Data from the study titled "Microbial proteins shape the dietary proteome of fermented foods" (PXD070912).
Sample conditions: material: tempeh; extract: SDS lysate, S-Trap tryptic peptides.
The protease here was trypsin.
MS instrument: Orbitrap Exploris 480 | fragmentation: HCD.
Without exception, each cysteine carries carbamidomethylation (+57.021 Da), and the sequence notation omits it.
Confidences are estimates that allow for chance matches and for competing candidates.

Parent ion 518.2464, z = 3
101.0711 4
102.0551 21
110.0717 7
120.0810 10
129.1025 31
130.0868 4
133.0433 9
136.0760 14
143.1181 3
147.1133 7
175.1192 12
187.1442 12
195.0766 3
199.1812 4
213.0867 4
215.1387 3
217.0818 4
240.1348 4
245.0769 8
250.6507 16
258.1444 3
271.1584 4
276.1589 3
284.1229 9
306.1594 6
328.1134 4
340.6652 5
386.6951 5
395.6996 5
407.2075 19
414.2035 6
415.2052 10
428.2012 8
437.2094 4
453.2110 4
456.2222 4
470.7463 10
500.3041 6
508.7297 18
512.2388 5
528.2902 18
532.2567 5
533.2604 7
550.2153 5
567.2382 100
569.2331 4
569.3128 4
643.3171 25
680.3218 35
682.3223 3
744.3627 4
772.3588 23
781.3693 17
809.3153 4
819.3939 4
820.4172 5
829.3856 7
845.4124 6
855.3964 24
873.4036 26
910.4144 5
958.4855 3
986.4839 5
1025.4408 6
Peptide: SRNGIDETICTMR
How sure: 99%
Could also be: none in contention
PTMs: only the fixed ones; Molecular formula: C60H105N21O23S2; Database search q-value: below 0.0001
Peaks accounted for:
Imm-E	102.06
Imm-C(cam)	133.04
y1	175.12
int(TI-CO)	187.14
int(TI)	215.14
int(DE-CO)	217.08
int(DE)	245.08
y4++	284.12
y2	306.16
y5++	340.67
y3	407.21
b4	415.21
b8-H2O++	428.20
b8++	437.21
precursor-H2O+++	512.24
b5	528.29
y4-NH3	550.22
y4	567.24
b6	643.32
y5	680.32
a7	744.36
b7	772.36
y6	781.37
a8	845.41
b8-H2O	855.40
b8	873.40
y7	910.41
b9	986.48
y8	1025.44